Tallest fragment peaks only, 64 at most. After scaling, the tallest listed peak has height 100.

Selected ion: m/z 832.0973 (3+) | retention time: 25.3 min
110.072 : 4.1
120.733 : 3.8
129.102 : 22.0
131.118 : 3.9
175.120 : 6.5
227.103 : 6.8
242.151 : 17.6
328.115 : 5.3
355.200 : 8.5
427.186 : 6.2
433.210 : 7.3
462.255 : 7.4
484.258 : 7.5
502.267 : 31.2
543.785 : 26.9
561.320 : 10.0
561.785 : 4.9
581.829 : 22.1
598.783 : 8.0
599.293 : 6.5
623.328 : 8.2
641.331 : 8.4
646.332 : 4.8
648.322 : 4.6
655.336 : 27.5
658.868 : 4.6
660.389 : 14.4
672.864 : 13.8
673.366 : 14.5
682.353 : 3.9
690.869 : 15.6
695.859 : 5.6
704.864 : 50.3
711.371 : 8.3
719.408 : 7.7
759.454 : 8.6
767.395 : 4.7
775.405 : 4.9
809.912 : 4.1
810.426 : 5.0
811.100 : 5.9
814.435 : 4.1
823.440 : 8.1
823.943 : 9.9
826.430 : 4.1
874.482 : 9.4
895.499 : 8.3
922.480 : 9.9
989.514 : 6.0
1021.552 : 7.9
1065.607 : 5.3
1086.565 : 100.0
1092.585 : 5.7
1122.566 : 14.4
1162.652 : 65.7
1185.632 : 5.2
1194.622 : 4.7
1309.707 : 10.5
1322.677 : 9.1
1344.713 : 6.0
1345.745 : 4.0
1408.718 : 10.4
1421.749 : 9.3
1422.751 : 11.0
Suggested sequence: KAKEYM(+15.99)DKGELVPDDVVVGMVR
Assignment confidence: 90%
Formula: C108H180N28O35S2 | Error: +3.7 ppm | Protein match: Adenylate kinase (adk, A0A1M6DJV5) | Stretches of unproven order: K1-E10, G19-V21
Ion assignments: 175.12 y1 +R, 462.26 y4 +GMV, 561.32 y5 +V, 660.39 y6 +V, 759.45 y7 +V, 874.48 y8 +D, 989.51 y9 +D, 1086.57 y10 +P, 543.79 y10++, 1185.63 y11 +V, 598.78 b10++, 655.34 b11++ +L, 1408.72 b12 +V, 704.86 b12++, 646.33 b11-H2O++, 1344.71 b12-CH4SO, 695.86 b12-H2O++, 826.43 p-NH3+++, 328.12 int(PDD), 427.19 int(VPDD)

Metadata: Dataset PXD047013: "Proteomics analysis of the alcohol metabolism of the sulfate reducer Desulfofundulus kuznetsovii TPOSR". Sample species: Desulfofundulus sp. TPOSR. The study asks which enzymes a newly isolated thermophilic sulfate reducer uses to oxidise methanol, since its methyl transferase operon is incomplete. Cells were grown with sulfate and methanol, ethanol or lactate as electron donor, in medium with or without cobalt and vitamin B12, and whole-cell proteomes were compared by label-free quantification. Experimental condition: strain: TPOSR (DSM 110707); genome: GCF_011393055.1; material: cells; treatment: lactate (20 mM) as electron donor; time: mid-exponential phase. Protein cleavage by trypsin. Instrument: Orbitrap Exploris 480 (fragmentation by HCD).